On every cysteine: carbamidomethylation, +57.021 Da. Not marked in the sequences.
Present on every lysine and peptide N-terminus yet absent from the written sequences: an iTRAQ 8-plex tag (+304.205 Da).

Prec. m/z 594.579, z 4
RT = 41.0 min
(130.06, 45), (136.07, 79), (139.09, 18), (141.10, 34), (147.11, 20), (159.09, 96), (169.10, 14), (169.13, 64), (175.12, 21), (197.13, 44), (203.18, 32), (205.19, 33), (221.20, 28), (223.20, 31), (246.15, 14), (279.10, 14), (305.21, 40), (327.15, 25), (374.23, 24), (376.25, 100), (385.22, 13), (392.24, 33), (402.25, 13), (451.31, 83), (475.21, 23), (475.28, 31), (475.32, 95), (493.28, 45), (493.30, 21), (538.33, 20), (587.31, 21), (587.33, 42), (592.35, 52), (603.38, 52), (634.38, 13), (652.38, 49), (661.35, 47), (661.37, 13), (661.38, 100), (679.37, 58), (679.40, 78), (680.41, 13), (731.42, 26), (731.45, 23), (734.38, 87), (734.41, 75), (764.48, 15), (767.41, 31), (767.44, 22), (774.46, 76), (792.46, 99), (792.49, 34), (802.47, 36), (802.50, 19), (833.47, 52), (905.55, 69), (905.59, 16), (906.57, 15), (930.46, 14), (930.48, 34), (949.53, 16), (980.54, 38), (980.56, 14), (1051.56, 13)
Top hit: STVSLIWSAPVYDGGSK
Estimated confidence: 99%
Modified residues: only the fixed ones | Calculated mass: 2374.2994 Da | Share of listed intensity explained: 40% | Cleavages seen: 10 of 16 | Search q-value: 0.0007 | From protein: Titin (TTN, A0ABI8A553) | Protein's organism: Felis catus | Observed mass: 2374.287 Da | Residues whose order the peaks leave open: W7-V11, G14-S16
Annotation:
(130.06, 45) <unassigned>, (136.07, 79) <Y immonium>, (139.09, 18) <unassigned>, (141.10, 34) <unassigned>, (147.11, 20) <unassigned>, (159.09, 96) <W immonium>, (169.10, 14) <unassigned>, (169.13, 64) <unassigned>, (175.12, 21) <unassigned>, (197.13, 44) <unassigned>, (203.18, 32) <unassigned>, (205.19, 33) <unassigned>, (221.20, 28) <unassigned>, (223.20, 31) <unassigned>, (246.15, 14) <unassigned>, (279.10, 14) <unassigned>, (305.21, 40) <unassigned>, (327.15, 25) <unassigned>, (374.23, 24) <unassigned>, (376.25, 100) <unassigned>, (385.22, 13) <unassigned>, (392.24, 33) <b1>, (402.25, 13) <unassigned>, (451.31, 83) <y1>, (475.21, 23) <int. PVYD>, (475.28, 31) <b2-H2O>, (475.32, 95) <unassigned>, (493.28, 45) <b2>, (493.30, 21) <unassigned>, (538.33, 20) <unassigned>, (587.31, 21) <unassigned>, (587.33, 42) <unassigned>, (592.35, 52) <b3>, (603.38, 52) <unassigned>, (634.38, 13) <y4-H2O>, (652.38, 49) <y4>, (661.35, 47) <unassigned>, (661.37, 13) <unassigned>, (661.38, 100) <b4-H2O>, (679.37, 58) <unassigned>, (679.40, 78) <b4>, (680.41, 13) <unassigned>, (731.42, 26) <unassigned>, (731.45, 23) <unassigned>, (734.38, 87) <unassigned>, (734.41, 75) <unassigned>, (764.48, 15) <a5>, (767.41, 31) <y5>, (767.44, 22) <unassigned>, (774.46, 76) <b5-H2O>, (792.46, 99) <b5>, (792.49, 34) <unassigned>, (802.47, 36) <unassigned>, (802.50, 19) <unassigned>, (833.47, 52) <unassigned>, (905.55, 69) <b6>, (905.59, 16) <unassigned>, (906.57, 15) <unassigned>, (930.46, 14) <unassigned>, (930.48, 34) <y6>, (949.53, 16) <unassigned>, (980.54, 38) <unassigned>, (980.56, 14) <unassigned>, (1051.56, 13) <unassigned>

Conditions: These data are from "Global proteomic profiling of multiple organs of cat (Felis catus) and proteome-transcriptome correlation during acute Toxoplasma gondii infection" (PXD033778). Species: Felis catus. Conditions of this sample: time: 7 days post-infection. Digestion: trypsin. Acquisition was done on TripleTOF 5600.